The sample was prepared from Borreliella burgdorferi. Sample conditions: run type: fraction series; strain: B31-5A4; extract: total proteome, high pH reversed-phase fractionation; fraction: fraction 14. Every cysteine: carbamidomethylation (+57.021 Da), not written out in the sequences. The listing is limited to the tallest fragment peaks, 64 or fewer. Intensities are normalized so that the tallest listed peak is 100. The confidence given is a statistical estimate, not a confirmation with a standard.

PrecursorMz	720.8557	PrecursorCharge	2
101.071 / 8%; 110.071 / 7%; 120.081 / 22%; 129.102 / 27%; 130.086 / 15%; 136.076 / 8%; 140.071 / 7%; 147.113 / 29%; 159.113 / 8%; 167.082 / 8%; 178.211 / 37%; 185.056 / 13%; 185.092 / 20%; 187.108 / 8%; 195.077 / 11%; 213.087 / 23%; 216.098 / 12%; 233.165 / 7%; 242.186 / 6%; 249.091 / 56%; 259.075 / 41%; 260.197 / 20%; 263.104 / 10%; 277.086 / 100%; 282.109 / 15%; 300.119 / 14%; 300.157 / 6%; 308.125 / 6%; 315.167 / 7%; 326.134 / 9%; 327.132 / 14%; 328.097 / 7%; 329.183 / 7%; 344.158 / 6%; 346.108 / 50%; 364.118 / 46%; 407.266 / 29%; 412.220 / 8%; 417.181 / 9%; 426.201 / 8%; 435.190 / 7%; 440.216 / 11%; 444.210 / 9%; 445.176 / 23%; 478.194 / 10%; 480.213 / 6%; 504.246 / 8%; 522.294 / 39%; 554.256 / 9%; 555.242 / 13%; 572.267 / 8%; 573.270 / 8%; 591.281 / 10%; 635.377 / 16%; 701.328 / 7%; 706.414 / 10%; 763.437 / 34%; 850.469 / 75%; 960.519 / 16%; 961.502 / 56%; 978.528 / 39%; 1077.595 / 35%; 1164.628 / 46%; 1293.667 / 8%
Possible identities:
1. M[+15.9949]ESVQSGAIDFIK - very high
Formula: C62H101N15O22S | Theoretical neutral mass: 1439.6966 Da | Error: +0.1 ppm | Share of listed intensity explained: 77% | Cleavages seen: 12 of 12 | Residues whose order the peaks leave open: none
Labelled peaks:
101.07 imm(Q)
120.08 imm(F)
129.10 y(1)-H2O
130.09 y(1)-NH3
147.11 y(1)
159.11 int(SV-CO)
187.11 int(SV)
213.09 b(2)-CH4SO
216.10 int(QS)
242.19 y(2)-H2O
249.09 a(2)
259.08 b(2)-H2O
260.20 y(2)
263.10 int(DF)
277.09 b(2)
300.12 b(3)-CH4SO
300.16 int(AID)
315.17 int(SVQ)
329.18 int(SGAI)
344.16 int(QSGA)
346.11 b(3)-H2O
364.12 b(3)
407.27 y(3)
444.21 int(ESVQ)
445.18 b(4)-H2O
522.29 y(4)
635.38 y(5)
706.41 y(6)
763.44 y(7)
850.47 y(8)
960.52 y(9)-H2O
961.50 y(9)-NH3
978.53 y(9)
1077.60 y(10)
1164.63 y(11)
1293.67 y(12)